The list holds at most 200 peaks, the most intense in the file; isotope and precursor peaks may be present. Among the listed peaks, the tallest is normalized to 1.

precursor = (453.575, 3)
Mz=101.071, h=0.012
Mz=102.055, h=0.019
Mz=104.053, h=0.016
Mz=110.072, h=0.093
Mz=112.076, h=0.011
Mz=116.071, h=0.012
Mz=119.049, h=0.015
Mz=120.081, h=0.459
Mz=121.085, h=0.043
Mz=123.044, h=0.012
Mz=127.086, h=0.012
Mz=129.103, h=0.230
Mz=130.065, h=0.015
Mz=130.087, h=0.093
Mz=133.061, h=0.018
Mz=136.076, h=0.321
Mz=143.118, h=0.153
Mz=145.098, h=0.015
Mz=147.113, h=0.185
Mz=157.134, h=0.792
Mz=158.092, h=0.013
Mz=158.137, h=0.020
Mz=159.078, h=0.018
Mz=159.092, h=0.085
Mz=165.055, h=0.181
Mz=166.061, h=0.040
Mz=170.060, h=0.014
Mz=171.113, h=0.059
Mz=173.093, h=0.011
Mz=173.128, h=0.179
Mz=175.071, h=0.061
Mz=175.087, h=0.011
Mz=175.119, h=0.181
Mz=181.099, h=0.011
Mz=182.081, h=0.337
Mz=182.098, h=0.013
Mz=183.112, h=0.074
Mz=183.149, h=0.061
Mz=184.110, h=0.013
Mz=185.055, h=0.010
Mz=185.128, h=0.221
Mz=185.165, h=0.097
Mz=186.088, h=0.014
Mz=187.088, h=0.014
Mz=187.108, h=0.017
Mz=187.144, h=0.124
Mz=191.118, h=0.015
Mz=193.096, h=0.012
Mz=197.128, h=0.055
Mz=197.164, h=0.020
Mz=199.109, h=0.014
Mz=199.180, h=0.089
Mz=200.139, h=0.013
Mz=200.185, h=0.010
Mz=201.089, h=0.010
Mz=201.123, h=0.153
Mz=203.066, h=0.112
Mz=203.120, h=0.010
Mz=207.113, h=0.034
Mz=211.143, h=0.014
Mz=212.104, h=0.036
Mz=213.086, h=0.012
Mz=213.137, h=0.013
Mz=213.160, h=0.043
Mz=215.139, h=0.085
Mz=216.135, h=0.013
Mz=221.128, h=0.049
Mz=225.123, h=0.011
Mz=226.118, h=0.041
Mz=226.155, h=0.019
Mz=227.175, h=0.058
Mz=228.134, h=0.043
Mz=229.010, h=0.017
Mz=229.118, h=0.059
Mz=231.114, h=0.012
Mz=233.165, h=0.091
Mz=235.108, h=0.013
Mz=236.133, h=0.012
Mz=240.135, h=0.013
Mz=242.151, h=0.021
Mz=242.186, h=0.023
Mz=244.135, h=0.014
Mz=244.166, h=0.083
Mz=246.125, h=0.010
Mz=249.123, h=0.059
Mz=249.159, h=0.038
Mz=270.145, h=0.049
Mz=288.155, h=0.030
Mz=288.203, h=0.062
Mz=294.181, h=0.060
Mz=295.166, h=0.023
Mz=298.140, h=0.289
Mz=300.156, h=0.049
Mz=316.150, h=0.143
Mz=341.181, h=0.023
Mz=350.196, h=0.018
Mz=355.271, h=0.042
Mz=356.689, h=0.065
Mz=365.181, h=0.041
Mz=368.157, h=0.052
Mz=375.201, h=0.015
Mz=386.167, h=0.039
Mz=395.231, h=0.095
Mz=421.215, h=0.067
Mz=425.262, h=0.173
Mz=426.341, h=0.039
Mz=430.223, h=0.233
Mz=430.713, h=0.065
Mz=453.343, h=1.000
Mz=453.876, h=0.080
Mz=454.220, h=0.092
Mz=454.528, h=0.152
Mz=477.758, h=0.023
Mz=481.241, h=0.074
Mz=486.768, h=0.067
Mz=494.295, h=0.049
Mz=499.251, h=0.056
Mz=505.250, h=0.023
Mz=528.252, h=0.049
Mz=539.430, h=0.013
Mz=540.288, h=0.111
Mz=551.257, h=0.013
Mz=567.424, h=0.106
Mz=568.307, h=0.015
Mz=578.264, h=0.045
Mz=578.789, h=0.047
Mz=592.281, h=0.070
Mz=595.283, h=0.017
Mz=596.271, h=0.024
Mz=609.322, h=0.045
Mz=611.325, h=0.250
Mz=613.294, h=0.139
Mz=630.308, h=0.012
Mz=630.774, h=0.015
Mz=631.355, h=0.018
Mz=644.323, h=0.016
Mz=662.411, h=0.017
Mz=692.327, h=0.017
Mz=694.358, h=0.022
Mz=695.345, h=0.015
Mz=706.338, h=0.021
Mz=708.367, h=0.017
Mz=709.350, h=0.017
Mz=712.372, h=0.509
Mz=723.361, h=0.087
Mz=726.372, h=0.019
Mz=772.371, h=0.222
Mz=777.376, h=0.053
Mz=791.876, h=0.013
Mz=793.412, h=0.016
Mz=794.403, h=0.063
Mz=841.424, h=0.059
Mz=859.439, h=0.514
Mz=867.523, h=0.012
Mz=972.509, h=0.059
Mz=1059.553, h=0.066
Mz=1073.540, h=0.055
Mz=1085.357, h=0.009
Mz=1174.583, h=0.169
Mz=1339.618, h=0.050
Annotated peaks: y1 = 175.119; y2 = 288.203; y3 = 425.262; y3^2 = 213.137; y4 = 540.288; y5 = 611.325; y6 = 712.372; y6^2 = 356.689; y7 = 859.439; y7^2 = 430.223; y8^2 = 486.768; y9 = 1059.553; y10 = 1174.583; b2 = 185.128; b3 = 300.156; y1-NH3 = 158.092; y6-H2O = 694.358; y6-NH3 = 695.345; y7-H2O = 841.424; y7-H2O^2 = 421.215; y8-H2O^2 = 477.758; y10-H2O^2 = 578.789; a2 = 157.134; int. TA-CO = 145.098; int. TA = 173.093; int. SL-CO = 173.128; int. DS-CO = 175.071; int. SL-H2O = 183.112; int. DS-H2O = 185.055; int. SL = 201.123; int. DS = 203.066; int. FT-CO = 221.128; int. LD = 229.118; int. FT-H2O = 231.114; int. FT = 249.123; int. LDS-H2O = 298.140; int. LDS = 316.150; imm. H = 110.072; imm. F = 120.081; imm. F 13C = 121.085; a2 13C = 158.137
Potential peptides:
1. ALDSLFTADHIR: firm
Formula: C60H95N17O19; Explained intensity: 45%; Bonds covered: 10 of 11; Neutral mass: 1357.703 Da

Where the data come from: The sample analysed here came from Arabidopsis thaliana. Conditions of this sample: strain: Col-0; material: root; treatment: biotin 150 µM, 1 h; extract: streptavidin pull-down of biotinylated proteins. The digestion used trypsin. The instrument was Q Exactive HF. These are deconvoluted peaks, so an ion of higher charge, the precursor included, can appear at its 1+ m/z.